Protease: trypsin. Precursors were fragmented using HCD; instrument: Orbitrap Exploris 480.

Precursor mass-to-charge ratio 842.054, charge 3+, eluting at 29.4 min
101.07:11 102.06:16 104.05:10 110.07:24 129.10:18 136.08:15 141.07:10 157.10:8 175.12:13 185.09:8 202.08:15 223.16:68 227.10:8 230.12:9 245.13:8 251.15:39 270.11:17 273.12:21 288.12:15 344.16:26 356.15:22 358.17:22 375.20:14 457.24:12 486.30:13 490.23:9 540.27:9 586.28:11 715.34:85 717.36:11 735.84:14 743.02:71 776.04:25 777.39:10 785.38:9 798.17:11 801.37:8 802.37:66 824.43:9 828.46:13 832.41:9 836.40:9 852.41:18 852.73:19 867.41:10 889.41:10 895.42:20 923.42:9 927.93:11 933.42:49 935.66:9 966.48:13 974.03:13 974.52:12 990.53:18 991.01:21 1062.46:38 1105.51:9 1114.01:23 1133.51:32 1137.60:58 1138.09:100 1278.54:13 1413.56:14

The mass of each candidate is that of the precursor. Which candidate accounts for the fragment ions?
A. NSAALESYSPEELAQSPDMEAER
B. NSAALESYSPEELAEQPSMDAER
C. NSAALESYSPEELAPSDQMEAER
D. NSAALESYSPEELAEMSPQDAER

D

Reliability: very likely
What each peak is: 715.34 -> y6, 802.37 -> y7, 933.42 -> y8, 1062.46 -> y9, 1133.51 -> y10, 344.16 -> b4, 358.17 -> y6^2, 356.15 -> internal PEE, 273.12 -> b3, 895.42 -> a9, 102.06 -> immonium E, 202.08 -> b2, 136.08 -> immonium Y, 375.20 -> y3, 175.12 -> y1, 1278.54 -> b12, 457.24 -> b5, 586.28 -> b6, 101.07 -> immonium Q, 104.05 -> immonium M, 230.12 -> internal SAA, 923.42 -> b9, 490.23 -> y4, 540.27 -> internal PEELA, 245.13 -> a3, 801.37 -> y14^2